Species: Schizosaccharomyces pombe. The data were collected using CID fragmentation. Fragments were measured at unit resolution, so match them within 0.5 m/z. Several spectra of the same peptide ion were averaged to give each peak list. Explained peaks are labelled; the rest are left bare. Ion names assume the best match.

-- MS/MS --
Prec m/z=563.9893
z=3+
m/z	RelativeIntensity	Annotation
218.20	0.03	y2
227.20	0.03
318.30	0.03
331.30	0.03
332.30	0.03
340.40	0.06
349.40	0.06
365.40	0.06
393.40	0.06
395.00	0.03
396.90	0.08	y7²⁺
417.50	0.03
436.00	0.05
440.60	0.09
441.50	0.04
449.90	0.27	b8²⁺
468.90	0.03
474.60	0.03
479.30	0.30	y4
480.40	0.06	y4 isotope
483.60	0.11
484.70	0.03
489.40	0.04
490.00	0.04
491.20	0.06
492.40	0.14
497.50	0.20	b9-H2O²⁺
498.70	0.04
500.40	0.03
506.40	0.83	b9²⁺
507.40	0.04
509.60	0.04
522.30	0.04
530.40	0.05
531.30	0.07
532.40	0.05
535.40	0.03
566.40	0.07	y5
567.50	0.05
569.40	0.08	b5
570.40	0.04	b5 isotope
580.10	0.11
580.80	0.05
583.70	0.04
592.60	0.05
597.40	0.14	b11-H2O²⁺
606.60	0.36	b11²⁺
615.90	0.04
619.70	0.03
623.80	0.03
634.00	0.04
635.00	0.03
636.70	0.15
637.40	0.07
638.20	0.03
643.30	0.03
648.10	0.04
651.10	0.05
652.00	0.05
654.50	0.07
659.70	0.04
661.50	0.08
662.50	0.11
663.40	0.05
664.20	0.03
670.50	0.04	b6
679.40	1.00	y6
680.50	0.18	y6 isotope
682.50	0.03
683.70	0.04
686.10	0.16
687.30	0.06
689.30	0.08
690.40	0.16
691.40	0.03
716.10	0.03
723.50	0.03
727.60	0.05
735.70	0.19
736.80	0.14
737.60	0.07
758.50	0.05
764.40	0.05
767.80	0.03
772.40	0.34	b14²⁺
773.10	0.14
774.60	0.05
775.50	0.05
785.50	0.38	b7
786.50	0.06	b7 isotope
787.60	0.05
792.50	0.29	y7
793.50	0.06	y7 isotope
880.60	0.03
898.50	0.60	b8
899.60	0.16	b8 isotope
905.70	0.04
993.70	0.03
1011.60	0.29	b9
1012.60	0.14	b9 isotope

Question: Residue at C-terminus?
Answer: Residue: lysine (K).

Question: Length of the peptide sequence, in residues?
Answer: Number of residues: 15.

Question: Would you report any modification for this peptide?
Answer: No.

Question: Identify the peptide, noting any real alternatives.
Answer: RGILETDLLLSNFAK 0.99